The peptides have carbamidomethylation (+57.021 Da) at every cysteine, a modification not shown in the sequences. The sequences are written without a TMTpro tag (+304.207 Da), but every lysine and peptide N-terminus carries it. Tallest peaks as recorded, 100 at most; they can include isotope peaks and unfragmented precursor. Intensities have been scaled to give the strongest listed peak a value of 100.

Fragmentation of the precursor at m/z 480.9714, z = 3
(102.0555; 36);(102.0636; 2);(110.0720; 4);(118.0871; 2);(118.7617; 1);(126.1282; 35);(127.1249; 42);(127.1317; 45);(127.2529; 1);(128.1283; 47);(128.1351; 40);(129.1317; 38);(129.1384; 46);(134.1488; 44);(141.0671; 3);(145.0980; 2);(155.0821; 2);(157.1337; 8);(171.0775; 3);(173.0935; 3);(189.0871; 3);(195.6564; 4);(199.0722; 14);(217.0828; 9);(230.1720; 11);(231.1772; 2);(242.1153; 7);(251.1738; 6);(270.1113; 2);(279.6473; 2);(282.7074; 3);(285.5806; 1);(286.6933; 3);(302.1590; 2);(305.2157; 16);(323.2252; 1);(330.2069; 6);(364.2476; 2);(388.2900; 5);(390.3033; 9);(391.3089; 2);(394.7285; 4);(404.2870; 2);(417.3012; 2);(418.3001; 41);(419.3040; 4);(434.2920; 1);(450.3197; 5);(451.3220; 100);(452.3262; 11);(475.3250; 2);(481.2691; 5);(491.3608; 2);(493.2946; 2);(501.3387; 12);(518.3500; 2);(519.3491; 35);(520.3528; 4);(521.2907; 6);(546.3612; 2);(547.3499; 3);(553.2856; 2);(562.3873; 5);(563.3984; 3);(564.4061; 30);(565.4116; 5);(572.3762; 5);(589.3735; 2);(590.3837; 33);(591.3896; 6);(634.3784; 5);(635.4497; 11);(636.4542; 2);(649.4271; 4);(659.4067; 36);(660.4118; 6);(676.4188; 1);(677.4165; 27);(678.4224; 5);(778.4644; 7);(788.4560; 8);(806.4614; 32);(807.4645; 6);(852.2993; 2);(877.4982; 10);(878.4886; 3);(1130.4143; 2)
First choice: ITASEALK
Confidence in the match: high, 99%
PTMs: only the fixed ones | Molecular formula: C52[13C]14H115N11[15N]4O19 | Calculated monoisotopic mass: 1439.8845 Da | Precursor mass error: +5.5 ppm | Share of listed intensity explained: 87% | Cleavages seen: 7 of 7 | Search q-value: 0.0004 | From protein: Calcium/calmodulin-dependent protein kinase type II subunit delta (Camk2d, Q6PHZ2) | Measured neutral mass: 1439.892 Da
Labelled peaks: 102.0555 (imm. E), 126.1282 (tag reporter), 127.1249 (tag reporter), 127.1317 (tag reporter), 128.1283 (tag reporter), 128.1351 (tag reporter), 129.1317 (tag reporter), 129.1384 (tag reporter), 134.1488 (tag reporter), 145.0980 (internal TA-28), 155.0821 (internal TA-18), 173.0935 (internal TA), 189.0871 (internal SE-28), 199.0722 (internal SE-18), 217.0828 (internal SE), 282.7074 (y2(2+)), 305.2157 (intact tag), 390.3033 (a1), 391.3089 (a1 iso1), 418.3001 (b1), 419.3040 (b1 iso1), 434.2920 (y1-17), 451.3220 (y1), 452.3262 (y1 iso1), 501.3387 (b2-18), 519.3491 (b2), 520.3528 (b2 iso1), 562.3873 (a3), 564.4061 (y2), 565.4116 (y2 iso1), 572.3762 (b3-18), 590.3837 (b3), 591.3896 (b3 iso1), 635.4497 (y3), 636.4542 (y3 iso1), 649.4271 (a4), 659.4067 (b4-18), 660.4118 (b4-18 iso1), 677.4165 (b4), 678.4224 (b4 iso1), 778.4644 (a5), 788.4560 (b5-18), 806.4614 (b5), 807.4645 (b5 iso1), 877.4982 (b6)

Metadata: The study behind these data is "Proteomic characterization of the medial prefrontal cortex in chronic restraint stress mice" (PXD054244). This one is from Mus musculus. Sample details: material: medial prefrontal cortex. The digest was prepared with trypsin. Spectra were acquired on Orbitrap Fusion Lumos.